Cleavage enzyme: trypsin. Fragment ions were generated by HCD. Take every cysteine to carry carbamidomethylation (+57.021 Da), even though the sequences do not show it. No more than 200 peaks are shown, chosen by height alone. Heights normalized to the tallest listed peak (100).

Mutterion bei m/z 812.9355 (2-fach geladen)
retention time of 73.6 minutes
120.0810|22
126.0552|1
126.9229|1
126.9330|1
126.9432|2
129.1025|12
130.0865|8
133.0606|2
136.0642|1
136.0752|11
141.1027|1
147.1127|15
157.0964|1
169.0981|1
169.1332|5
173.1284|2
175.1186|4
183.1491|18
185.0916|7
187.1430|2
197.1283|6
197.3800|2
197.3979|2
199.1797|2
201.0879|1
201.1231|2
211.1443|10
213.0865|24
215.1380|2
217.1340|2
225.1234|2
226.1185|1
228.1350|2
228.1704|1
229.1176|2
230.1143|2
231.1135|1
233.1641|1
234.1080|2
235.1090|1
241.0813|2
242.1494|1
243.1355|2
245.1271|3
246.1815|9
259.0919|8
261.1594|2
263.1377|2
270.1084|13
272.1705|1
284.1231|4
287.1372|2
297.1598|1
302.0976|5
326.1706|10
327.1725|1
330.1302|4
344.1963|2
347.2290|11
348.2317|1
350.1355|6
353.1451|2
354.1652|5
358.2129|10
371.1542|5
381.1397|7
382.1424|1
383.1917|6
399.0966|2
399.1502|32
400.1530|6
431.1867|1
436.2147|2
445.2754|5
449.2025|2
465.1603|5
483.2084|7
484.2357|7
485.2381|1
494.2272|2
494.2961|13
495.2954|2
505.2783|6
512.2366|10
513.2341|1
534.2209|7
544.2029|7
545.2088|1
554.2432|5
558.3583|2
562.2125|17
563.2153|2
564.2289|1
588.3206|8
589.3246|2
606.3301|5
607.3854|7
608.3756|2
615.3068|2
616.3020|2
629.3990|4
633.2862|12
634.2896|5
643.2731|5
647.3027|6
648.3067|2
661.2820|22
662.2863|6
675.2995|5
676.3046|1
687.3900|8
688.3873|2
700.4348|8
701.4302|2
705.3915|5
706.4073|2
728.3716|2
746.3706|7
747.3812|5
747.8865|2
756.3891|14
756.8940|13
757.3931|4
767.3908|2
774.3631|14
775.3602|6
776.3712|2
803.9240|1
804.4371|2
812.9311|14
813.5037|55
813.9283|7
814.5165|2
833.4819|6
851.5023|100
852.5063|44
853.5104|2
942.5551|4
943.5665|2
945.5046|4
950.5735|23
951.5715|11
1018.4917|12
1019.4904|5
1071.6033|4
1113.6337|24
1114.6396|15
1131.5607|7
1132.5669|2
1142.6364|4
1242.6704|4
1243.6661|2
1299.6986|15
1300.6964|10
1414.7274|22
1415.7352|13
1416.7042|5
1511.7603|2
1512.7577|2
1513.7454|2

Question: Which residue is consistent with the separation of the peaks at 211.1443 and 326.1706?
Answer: A residue mass of 115.0269, that of aspartate (D), matches the observed gap of 115.0263.

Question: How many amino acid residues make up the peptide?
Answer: It has 14 residues.

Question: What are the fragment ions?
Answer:
m/z 147.11: y1 +K
m/z 246.18: y2 +V
m/z 347.23: y3 +T
m/z 494.30: y4 +F
m/z 607.39: y5 +L
m/z 851.50: y7 +PF
m/z 950.57: y8 +V
m/z 1113.63: y9 +Y
m/z 1242.67: y10 +E
m/z 1299.70: y11 +G
m/z 1414.73: y12 +D
m/z 1511.76: y13 +P
m/z 756.39: y13²⁺
m/z 211.14: b2 +LP
m/z 326.17: b3 +D
m/z 383.19: b4 +G
m/z 512.24: b5 +E
m/z 675.30: b6 +Y
m/z 774.36: b7 +V
m/z 1018.49: b9 +PF
m/z 1131.56: b10 +L
m/z 129.10: y1-H2O
m/z 130.09: y1-NH3
m/z 228.17: y2-H2O
m/z 833.48: y7-H2O
m/z 494.23: b5-H2O
m/z 183.15: a2
m/z 647.30: a6
m/z 746.37: a7
m/z 803.92: precursor-H2O²⁺
m/z 812.93: precursor²⁺
m/z 169.13: internal-VP-CO
m/z 173.13: internal-TV-CO
m/z 185.09: internal-PD-CO
m/z 197.13: internal-VP
m/z 201.12: internal-TV
m/z 213.09: internal-PD
m/z 217.13: internal-PF-CO
m/z 233.16: internal-FL-CO
m/z 245.13: internal-PF
m/z 261.16: internal-FL
m/z 263.14: internal-YV
m/z 270.11: internal-PDG
m/z 302.10: internal-DGE
m/z 344.20: internal-VPF
m/z 350.14: internal-GEY
m/z 358.21: internal-PFL
m/z 399.15: internal-PDGE
m/z 449.20: internal-GEYV
m/z 465.16: internal-DGEY
m/z 505.28: internal-PFLF
m/z 562.21: internal-PDGEY
m/z 606.33: internal-PFLFT
m/z 661.28: internal-PDGEYV
m/z 120.08: F immonium
m/z 136.08: Y immonium
m/z 327.17: b3+i
m/z 348.23: y3+i
m/z 400.15: internal-PDGE+i
m/z 495.30: y4+i
m/z 563.22: internal-PDGEY+i
m/z 648.31: a6+i
m/z 662.29: internal-PDGEYV+i
m/z 676.30: b6+i
m/z 756.89: y13²⁺+i
m/z 757.39: y13²⁺+2i
m/z 775.36: b7+i
m/z 852.51: y7+i
m/z 853.51: y7+2i
m/z 951.57: y8+i
m/z 1019.49: b9+i
m/z 1114.64: y9+i
m/z 1132.57: b10+i
m/z 1243.67: y10+i
m/z 1300.70: y11+i
m/z 1415.74: y12+i
m/z 1512.76: y13+i

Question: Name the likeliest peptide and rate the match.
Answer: LPDGEYVPFLFTVK, 0.99